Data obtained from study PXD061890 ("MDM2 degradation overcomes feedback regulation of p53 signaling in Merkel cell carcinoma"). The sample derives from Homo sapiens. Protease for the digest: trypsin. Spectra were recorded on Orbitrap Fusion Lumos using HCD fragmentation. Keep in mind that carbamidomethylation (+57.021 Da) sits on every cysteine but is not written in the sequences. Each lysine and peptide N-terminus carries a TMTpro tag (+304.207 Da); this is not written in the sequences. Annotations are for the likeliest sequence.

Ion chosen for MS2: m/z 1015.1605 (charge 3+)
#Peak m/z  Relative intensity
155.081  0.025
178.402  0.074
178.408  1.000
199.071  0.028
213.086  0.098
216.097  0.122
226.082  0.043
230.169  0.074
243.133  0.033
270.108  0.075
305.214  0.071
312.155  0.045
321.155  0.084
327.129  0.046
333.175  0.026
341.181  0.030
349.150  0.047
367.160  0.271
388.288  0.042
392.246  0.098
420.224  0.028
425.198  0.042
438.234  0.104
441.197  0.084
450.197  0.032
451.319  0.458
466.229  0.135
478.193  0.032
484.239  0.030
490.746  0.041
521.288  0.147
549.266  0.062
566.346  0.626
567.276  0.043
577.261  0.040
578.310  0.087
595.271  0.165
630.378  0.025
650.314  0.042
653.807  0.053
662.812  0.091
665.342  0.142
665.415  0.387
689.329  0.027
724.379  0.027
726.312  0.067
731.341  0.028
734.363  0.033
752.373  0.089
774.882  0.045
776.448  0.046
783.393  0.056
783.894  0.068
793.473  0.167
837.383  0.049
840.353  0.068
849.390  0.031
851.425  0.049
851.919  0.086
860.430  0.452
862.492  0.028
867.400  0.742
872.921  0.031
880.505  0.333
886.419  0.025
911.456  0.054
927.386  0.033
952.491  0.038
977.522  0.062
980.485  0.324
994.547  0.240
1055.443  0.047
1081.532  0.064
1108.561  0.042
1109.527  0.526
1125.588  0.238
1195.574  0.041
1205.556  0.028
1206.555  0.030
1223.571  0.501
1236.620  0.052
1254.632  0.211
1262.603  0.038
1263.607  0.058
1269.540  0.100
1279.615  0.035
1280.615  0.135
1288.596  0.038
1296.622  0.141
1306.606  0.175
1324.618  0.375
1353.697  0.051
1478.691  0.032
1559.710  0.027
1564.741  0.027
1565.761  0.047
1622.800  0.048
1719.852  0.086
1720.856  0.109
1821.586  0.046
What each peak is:
451.319: y1
566.346: y2
665.415: y3
793.473: y4
880.505: y5
994.547: y6
1125.588: y7
1254.632: y8
1353.697: y9
783.393: y11^2+
1622.800: y12
1719.852: y13
860.430: y13^2+
392.246: b1
521.288: b2
578.310: b3
665.342: b4
752.373: b5
867.400: b6
980.485: b7
1109.527: b8
1223.571: b9
1324.618: b10
1478.691: b12
776.448: y4-17
862.492: y5-18
977.522: y6-17
1108.561: y7-17
1236.620: y8-18
774.882: y11-17^2+
851.425: y13-18^2+
851.919: y13-17^2+
734.363: b5-18
849.390: b6-18
1205.556: b9-18
1306.606: b10-18
724.379: a5
952.491: a7
1081.532: a8
1195.574: a9
1296.622: a10
155.081: internal-PG
213.086: internal-PD
216.097: internal-NT
243.133: internal-LE
270.108: internal-GPD
312.155: internal-PDV
367.160: internal-PGPD
441.197: internal-PDVE
466.229: internal-PGPDV
595.271: internal-PGPDVE
305.214: whole tag
783.894: y11^2+ M+1
1206.555: b9-18 M+1
1720.856: y13 M+1
Top hit: SEGSSDLENTPGPDVEMNSQVDK
Chance of being right: 0.99
Modifications: only the fixed ones
Elemental formula: C113[13C]14H205N29[15N]4O50S
Theoretical neutral mass: 3042.4585 Da
Error: +0.4 ppm
Backbone bonds with an ion: 21 of 22
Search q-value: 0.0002
Precursor neutral mass: 3042.460 Da